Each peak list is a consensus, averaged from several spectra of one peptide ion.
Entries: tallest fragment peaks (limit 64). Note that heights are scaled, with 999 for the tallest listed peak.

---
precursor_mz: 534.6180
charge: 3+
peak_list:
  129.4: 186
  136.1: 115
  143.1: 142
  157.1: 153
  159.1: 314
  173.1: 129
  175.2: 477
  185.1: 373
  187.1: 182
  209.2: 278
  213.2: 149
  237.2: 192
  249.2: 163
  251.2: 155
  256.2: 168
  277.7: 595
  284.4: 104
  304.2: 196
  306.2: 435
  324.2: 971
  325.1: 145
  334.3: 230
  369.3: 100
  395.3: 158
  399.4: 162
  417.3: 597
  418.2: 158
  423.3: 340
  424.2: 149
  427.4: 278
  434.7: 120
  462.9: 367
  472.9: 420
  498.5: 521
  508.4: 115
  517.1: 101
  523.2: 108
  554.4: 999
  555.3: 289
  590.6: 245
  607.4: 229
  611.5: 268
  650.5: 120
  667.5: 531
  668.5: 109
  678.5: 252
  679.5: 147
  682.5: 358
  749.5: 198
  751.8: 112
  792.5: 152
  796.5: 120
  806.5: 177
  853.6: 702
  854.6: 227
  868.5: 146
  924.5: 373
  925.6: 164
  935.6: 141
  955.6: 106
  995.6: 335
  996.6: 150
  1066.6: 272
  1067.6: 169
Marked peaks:
  175.2 y1 +R
  304.2 y2 +E
  417.3 y3 +L
  209.2 y3^2
  554.4 y4 +H
  277.7 y4^2
  667.5 y5 +I
  334.3 y5^2
  796.5 y6 +E
  853.6 y7 +G
  427.4 y7^2
  924.5 y8 +A
  462.9 y8^2
  995.6 y9 +A
  498.5 y9^2
  1066.6 y10 +A
  590.6 y11^2 +L
  472.9 y13^3 +HV
  187.1 b2 +GE
  324.2 b3 +H
  423.3 b4 +V
  607.4 b6 +LA
  678.5 b7 +A
  749.5 b8 +A
  806.5 b9 +G
  935.6 b10 +E
  157.1 y1-H2O
  399.4 y3-H2O
  306.2 b3-H2O
  159.1 a2
  508.4 a5
  418.2 y3+i
  555.3 y4+i
  668.5 y5+i
  679.5 b7+i
  854.6 y7+i
  925.6 y8+i
  996.6 y9+i
  1067.6 y10+i
Putative IDs: {"GEHVLAAAGEIHLER": "99%"}
PTMs: none | Cleavages seen: 13 of 14 | Stretches of unproven order: G1-E2

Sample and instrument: The sample material stems from Zea mays. Ion dissociation was performed by HCD. Low-resolution MS/MS; allow 0.5 m/z on fragment masses.